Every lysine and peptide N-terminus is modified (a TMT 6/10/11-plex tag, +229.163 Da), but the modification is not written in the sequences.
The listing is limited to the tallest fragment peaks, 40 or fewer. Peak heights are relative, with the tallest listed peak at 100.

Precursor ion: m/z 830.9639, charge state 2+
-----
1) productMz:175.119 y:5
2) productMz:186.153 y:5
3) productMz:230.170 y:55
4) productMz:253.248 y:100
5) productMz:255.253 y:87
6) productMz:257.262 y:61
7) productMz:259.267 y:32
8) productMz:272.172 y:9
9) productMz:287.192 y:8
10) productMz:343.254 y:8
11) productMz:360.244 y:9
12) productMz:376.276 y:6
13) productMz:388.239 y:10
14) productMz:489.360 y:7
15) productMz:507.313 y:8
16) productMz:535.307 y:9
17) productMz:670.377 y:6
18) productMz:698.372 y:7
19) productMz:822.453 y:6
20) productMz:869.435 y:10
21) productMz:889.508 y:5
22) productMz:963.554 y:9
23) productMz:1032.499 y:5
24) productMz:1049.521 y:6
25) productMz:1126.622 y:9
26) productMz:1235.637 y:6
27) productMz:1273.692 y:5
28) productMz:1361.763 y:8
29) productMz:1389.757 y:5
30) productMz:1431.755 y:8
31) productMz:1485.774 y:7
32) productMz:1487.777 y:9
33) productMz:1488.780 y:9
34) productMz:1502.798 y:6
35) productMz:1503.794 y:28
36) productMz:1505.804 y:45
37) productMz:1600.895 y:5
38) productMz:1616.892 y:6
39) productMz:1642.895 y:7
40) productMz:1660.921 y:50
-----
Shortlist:
1. GTFYGNYKPR 99%
Mods: only the fixed ones
Monoisotopic mass: 1659.9139 Da
Precursor error: -0.4 ppm
Explained intensity: 35%
Bonds covered: 8 of 9
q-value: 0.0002
Measured neutral mass: 1659.913 Da
Fragment assignments:
175.12	y1
272.17	y2
963.55	y6
1126.62	y7
1273.69	y8
287.19	b1
388.24	b2
535.31	b3
698.37	b4
869.44	b6
1032.50	b7
1389.76	b8
889.51	y5-17
360.24	a2
507.31	a3
670.38	a4
1361.76	a8
822.45	precursor-17^2+
1660.92	precursor
230.17	whole tag

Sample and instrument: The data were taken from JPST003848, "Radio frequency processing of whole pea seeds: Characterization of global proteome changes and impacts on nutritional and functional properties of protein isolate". organism=Lathyrus oleraceus subsp. oleraceus. The sample: material: seed protein isolate. The digest was prepared with trypsin. The mass spectrometer used for acquisition was Q Exactive.